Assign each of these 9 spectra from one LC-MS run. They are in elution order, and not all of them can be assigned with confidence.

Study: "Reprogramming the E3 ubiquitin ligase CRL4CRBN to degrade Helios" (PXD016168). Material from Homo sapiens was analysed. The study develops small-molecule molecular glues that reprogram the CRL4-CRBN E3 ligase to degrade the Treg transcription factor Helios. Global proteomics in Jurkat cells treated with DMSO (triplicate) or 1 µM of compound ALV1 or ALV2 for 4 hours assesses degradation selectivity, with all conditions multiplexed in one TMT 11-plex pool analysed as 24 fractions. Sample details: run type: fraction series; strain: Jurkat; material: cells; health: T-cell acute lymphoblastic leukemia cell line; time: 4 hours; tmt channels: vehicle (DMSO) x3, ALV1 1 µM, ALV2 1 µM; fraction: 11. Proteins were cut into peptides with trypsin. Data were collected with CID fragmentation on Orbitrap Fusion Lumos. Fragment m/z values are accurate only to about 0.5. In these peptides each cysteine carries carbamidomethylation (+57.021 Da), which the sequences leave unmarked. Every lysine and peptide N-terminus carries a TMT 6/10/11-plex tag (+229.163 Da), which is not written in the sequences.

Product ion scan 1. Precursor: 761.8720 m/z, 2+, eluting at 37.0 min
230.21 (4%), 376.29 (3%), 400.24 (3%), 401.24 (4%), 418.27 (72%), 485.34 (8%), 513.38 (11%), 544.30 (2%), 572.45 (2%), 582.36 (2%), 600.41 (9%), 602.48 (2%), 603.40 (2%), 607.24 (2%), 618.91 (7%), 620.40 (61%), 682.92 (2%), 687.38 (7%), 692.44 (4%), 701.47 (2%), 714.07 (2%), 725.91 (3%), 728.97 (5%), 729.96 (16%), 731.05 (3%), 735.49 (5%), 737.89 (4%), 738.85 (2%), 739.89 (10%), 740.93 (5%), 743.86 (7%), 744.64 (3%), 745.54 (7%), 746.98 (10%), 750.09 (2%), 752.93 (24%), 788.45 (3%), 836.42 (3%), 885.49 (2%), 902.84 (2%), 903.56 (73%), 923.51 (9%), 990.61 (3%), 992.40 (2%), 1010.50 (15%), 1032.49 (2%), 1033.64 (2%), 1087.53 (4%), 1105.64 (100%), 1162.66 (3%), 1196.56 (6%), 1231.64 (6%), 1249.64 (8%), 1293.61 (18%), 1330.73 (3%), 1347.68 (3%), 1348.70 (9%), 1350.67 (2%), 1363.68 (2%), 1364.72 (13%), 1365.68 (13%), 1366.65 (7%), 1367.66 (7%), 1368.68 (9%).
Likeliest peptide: PWSSTDSDGSVR (0.99)
Calculated monoisotopic mass: 1521.7262 Da | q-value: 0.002 | Organism: Homo sapiens
Peak annotations: 1105.64 is b8 | 903.56 is b6 | 418.27 is y4 | 620.40 is y6 | 752.93 is prec-H2O 2+ | 1010.50 is y10 | 513.38 is b2 | 600.41 is b3 | 923.51 is y9 | 1348.70 is b11 | 1249.64 is b10 | 485.34 is a2 | 687.38 is b4 | 1196.56 is y11 | 1231.64 is b10-H2O | 735.49 is y7 | 1087.53 is b8-H2O | 401.24 is y4-NH3 | 400.24 is y4-H2O | 1330.73 is b11-H2O | 836.42 is y8 | 788.45 is b5 | 990.61 is b7 | 1162.66 is b9 | 602.48 is y6-H2O | 885.49 is b6-H2O | 582.36 is b3-H2O | 572.45 is a3

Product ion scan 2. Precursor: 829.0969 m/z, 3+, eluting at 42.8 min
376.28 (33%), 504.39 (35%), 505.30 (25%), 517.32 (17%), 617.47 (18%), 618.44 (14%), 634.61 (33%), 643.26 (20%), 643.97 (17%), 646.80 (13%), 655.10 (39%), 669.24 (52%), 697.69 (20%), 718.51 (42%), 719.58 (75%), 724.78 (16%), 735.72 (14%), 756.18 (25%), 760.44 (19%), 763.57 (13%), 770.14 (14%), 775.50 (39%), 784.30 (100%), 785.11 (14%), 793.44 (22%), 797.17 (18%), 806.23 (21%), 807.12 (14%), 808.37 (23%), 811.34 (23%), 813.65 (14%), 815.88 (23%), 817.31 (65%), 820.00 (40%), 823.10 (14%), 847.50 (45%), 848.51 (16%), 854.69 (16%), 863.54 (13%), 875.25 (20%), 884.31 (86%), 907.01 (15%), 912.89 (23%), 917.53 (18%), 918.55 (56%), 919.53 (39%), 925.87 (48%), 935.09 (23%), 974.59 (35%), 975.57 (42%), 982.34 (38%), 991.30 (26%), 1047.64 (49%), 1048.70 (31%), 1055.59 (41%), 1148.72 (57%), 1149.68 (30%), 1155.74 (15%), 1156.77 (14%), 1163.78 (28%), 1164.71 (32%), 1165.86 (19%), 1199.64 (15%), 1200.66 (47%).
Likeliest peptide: GVMGGQ(+0.98)SAGPQHTEAETIQK (0.70) or GVMGGQSAGPQ(+0.98)HTEAETIQK (0.25)
Organism: Homo sapiens
Peak annotations for the leading candidate: 784.30 is b14 2+ or y12 2+ | 884.31 is b16 2+ | 1148.72 is y8 | 918.55 is b8 or y6 | 669.24 is b12 2+ | 1047.64 is y7 | 1200.66 is b11 | 847.50 is b7 or y5 | 975.57 is b9 | 718.51 is y4 | 1055.59 is b19 2+ | 820.00 is y13 2+ or b15 2+ | 504.39 is y2 | 376.28 is y1 | 1048.70 is y7 M+1 | 1149.68 is y8 M+1 | 756.18 is y11 2+ | 935.09 is b17 2+ | 760.44 is b6 | 617.47 is y3 | 517.32 is b3 | 854.69 is y14-H2O 2+ | 863.54 is y14 2+

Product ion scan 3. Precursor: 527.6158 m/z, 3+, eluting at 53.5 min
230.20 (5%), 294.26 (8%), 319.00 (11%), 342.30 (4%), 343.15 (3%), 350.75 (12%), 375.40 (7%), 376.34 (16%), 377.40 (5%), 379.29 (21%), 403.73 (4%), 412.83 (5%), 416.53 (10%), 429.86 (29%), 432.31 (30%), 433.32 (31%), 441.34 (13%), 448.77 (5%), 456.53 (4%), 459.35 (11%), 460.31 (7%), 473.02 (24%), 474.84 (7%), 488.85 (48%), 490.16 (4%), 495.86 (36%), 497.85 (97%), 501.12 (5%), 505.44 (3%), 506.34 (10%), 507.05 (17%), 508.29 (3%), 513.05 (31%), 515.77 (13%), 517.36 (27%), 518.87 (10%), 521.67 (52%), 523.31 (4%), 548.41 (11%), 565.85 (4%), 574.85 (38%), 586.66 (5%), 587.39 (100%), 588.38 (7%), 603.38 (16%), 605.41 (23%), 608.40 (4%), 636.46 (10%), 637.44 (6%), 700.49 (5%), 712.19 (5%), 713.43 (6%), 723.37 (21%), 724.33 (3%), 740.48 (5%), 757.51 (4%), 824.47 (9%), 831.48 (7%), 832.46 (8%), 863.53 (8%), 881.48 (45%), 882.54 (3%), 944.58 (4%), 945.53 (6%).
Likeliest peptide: unidentified

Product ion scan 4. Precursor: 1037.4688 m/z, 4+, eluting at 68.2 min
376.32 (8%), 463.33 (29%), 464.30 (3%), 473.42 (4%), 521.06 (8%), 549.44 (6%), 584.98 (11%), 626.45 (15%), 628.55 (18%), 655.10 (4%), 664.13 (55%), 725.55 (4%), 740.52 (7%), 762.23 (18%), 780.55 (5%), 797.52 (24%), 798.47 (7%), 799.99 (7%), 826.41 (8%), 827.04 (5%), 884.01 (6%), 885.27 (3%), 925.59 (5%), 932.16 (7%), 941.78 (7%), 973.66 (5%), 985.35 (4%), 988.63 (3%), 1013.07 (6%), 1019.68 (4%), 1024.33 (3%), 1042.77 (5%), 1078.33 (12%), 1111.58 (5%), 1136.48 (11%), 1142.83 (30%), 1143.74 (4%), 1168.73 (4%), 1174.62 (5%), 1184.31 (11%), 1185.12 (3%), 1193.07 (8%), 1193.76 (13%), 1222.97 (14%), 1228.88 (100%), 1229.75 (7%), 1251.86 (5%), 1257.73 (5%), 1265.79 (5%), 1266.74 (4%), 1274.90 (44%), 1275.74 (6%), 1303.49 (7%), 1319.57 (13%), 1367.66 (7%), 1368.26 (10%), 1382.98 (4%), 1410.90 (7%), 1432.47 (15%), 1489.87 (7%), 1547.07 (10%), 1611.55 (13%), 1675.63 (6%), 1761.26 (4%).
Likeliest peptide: REPGGWGAGASAPVEDDSDAETYGEENDEQGNYSK as its M+1 isotope (0.90) or REPGGWGAGASAPVEDDSDAETYGEEN(+0.98)DEQGNYSK (0.10)
Calculated monoisotopic mass: 4144.8412 Da | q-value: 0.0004 | Organism: Homo sapiens
Peak annotations for the leading candidate: 1228.88 is b33 3+ | 664.13 is b12 2+ | 1274.90 is b23 2+ | 1142.83 is b21 2+ | 463.33 is y2 | 797.52 is y5 | 762.23 is b14 2+ | 628.55 is b11 2+ | 1432.47 is b26 2+ | 626.45 is y3 | 1611.55 is b29 2+ | 1078.33 is b20 2+ | 584.98 is b10 2+ | 1184.31 is b22-H2O 2+ | 1547.07 is b28 2+ | 1193.07 is b22 2+ | 521.06 is b8 2+ | 376.32 is y1 | 1367.66 is b25 2+ | 932.16 is y14 2+ | 1410.90 is y23 2+ | 799.99 is y12 2+ | 740.52 is y4 | 798.47 is y5 M+1 | 884.01 is b16 2+ | 549.44 is b9 2+ | 925.59 is y6 | 780.55 is y5-NH3 | 1042.77 is b19 2+ | 985.35 is b18 2+ | 1168.73 is b10 | 464.30 is y2 M+1

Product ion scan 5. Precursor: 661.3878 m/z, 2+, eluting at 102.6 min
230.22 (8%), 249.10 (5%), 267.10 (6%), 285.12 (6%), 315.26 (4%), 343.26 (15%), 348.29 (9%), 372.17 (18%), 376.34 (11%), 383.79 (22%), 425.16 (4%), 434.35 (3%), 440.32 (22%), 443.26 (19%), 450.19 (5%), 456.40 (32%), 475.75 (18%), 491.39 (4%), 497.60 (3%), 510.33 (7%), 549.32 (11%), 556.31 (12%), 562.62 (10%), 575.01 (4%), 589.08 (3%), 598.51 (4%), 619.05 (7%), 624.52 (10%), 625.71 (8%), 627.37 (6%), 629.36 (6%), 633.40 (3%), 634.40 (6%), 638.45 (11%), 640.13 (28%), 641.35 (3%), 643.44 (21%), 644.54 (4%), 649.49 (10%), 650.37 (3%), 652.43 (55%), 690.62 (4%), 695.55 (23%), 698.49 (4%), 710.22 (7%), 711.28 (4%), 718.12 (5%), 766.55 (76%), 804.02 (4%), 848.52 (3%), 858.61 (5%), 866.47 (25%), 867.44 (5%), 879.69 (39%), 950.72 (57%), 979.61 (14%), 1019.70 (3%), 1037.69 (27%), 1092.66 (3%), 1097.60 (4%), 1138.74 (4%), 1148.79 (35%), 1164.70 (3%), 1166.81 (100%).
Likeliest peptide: ILPAAALASEH (0.99)
Calculated monoisotopic mass: 1320.7604 Da | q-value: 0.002 | Organism: Homo sapiens
Peak annotations: 1166.81 is b10 | 766.55 is b6 | 950.72 is b8 | 652.43 is prec-H2O 2+ | 879.69 is b7 | 1148.79 is b10-H2O | 456.40 is b2 | 1037.69 is b9 | 866.47 is y9 | 695.55 is b5 | 443.26 is y4 | 372.17 is y3 | 343.26 is b1 | 979.61 is y10 | 556.31 is y5 | 376.34 is y8-H2O 2+ | 624.52 is b4 | 627.37 is y6 | 285.12 is y2 | 267.10 is y2-H2O | 867.44 is y9 M+1 | 315.26 is a1 | 698.49 is y7 | 1138.74 is a10 | 1019.70 is b9-H2O | 848.52 is y9-H2O

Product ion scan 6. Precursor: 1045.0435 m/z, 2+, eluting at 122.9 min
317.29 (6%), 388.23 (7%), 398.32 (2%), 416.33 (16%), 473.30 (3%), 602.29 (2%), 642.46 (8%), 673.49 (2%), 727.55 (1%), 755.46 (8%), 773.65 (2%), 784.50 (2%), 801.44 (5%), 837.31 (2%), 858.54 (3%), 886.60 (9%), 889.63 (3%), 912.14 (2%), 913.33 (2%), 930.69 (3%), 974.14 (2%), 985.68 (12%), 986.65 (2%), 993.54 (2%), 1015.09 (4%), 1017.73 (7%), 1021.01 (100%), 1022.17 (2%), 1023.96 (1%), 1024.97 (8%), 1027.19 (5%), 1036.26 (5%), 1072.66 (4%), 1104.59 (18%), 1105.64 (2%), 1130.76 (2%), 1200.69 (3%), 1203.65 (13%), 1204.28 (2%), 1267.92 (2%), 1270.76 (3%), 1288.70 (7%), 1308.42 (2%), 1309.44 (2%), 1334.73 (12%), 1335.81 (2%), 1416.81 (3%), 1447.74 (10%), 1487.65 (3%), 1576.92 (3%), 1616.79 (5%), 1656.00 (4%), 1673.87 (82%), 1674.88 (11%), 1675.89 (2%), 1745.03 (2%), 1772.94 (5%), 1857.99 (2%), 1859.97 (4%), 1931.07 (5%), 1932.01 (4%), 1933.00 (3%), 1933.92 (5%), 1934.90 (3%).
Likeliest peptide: SVPELMVSSEQAEQLGR (0.99)
Calculated monoisotopic mass: 2088.0724 Da | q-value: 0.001 | Organism: Homo sapiens
Peak annotations: 1673.87 is y15 | 1104.59 is y10 | 416.33 is b2 | 1203.65 is y11 | 985.68 is b7 | 1334.73 is y12 | 1674.88 is y15 M+1 | 1447.74 is y13 | 886.60 is b6 | 642.46 is b4 | 755.46 is b5 | 1288.70 is b10 | 388.23 is a2 | 317.29 is b1 | 801.44 is y7 | 1616.79 is b13 | 1772.94 is y16 | 1036.26 is prec-H2O 2+ | 1072.66 is b8 | 1656.00 is y15-H2O | 1416.81 is b11 | 858.54 is a6 | 473.30 is y4 | 1270.76 is b10-H2O | 1576.92 is y14 | 398.32 is b2-H2O | 1745.03 is b14 | 1105.64 is y10 M+1 | 1857.99 is b15 | 1335.81 is y12 M+1 | 673.49 is y6 | 986.65 is b7 M+1 | 784.50 is y7-NH3

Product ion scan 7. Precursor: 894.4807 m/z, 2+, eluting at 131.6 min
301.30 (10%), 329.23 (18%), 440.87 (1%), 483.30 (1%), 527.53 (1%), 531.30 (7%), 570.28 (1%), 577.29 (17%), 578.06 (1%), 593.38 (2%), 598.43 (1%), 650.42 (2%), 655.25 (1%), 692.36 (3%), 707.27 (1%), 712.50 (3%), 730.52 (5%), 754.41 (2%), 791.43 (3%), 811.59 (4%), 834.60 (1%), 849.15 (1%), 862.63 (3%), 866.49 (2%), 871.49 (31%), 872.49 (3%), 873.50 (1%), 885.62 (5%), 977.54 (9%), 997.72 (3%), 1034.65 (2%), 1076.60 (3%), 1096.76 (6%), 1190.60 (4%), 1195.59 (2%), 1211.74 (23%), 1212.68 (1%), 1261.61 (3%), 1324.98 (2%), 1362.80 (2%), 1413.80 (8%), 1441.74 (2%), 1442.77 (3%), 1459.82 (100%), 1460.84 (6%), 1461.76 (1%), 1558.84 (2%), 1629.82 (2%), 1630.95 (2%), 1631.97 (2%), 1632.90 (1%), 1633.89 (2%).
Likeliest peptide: VPTANVSVVDLT(+27.99)CR (0.85)
Calculated monoisotopic mass: 1786.9450 Da | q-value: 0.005 | Organism: Homo sapiens
Peak annotations: 1459.82 is y13 | 1211.74 is b10 | 329.23 is b1 | 577.29 is y4 | 301.30 is a1 | 977.54 is y8 | 1460.84 is y13 M+1 | 1096.76 is b9 | 730.52 is y13 2+ | 885.62 is prec-H2O 2+ | 811.59 is b6 | 1190.60 is y10 | 1076.60 is y9 | 791.43 is y6 | 1261.61 is y11 | 692.36 is y5 | 712.50 is b5 | 997.72 is b8 | 1442.77 is y13-NH3 | 1362.80 is y12 | 1441.74 is y13-H2O | 598.43 is b4 | 1212.68 is b10 M+1

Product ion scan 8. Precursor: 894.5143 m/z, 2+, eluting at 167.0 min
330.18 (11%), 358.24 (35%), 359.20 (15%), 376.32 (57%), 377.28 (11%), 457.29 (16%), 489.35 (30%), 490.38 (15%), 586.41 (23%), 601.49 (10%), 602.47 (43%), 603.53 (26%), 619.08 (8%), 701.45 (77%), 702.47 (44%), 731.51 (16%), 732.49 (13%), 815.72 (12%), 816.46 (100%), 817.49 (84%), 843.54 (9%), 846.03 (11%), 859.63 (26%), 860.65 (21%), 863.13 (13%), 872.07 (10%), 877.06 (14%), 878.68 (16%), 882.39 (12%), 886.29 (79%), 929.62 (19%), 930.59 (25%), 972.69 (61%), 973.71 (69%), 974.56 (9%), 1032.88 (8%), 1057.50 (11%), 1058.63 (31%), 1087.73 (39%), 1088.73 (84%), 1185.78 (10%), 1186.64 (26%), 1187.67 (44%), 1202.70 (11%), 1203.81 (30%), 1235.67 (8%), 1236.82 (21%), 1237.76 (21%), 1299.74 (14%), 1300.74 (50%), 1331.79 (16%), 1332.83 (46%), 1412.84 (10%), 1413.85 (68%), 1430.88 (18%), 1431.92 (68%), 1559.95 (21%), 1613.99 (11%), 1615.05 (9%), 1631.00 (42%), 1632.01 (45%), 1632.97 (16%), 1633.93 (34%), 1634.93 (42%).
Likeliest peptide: QVEDDIQQ(+0.98)LLK (0.95)
Calculated monoisotopic mass: 1787.0082 Da | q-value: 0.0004 | Organism: Homo sapiens
Peak annotations: 816.46 is b5 | 701.45 is b4 | 1413.85 is y10-NH3 | 972.69 is y6 | 376.32 is y1 | 702.47 is b4 M+1 | 602.47 is y3 | 1087.73 is y7 | 358.24 is b1 | 489.35 is y2 | 1186.64 is b8 | 859.63 is y5 | 586.41 is b3 | 929.62 is b6 | 1430.88 is y10 | 731.51 is y4 | 1331.79 is y9 | 457.29 is b2 | 1299.74 is b9 | 1057.50 is b7 | 1202.70 is y8 | 330.18 is a1 | 377.28 is y1 M+1 | 1412.84 is b10 | 1185.78 is y8-NH3

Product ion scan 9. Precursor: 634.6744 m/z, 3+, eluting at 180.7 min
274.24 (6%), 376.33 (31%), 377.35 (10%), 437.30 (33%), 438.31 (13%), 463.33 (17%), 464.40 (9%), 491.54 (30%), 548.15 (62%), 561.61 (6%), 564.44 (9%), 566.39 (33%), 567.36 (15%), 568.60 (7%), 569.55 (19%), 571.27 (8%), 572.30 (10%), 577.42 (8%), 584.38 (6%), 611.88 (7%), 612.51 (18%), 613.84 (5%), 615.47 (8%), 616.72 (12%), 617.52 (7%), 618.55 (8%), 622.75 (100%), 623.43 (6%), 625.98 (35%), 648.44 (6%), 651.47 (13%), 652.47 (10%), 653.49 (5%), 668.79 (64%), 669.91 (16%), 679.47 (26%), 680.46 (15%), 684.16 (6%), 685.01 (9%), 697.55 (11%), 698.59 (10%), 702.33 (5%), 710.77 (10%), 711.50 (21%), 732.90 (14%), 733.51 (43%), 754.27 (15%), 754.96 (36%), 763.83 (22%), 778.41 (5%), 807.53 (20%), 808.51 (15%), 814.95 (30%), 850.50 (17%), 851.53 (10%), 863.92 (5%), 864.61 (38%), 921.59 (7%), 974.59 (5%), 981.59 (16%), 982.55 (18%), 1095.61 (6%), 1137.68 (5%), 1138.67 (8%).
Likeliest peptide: LYAASDMLQLEYVR as its M+1 isotope (0.98)
Calculated monoisotopic mass: 1899.9967 Da | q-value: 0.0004
Peak annotations: 668.79 is b10 2+ | 548.15 is b8 2+ | 437.30 is y3 | 566.39 is y4 | 491.54 is b7 2+ | 679.47 is y5 | 807.53 is y6 | 850.50 is b6 | 981.59 is b7 | 567.36 is y4 M+1 | 680.46 is y5 M+1 | 732.90 is b11 2+ | 438.31 is y3 M+1 | 851.53 is b6 M+1 | 618.55 is y10-H2O 2+ | 577.42 is b3 | 611.88 is b9 2+ | 274.24 is y2 | 648.44 is b4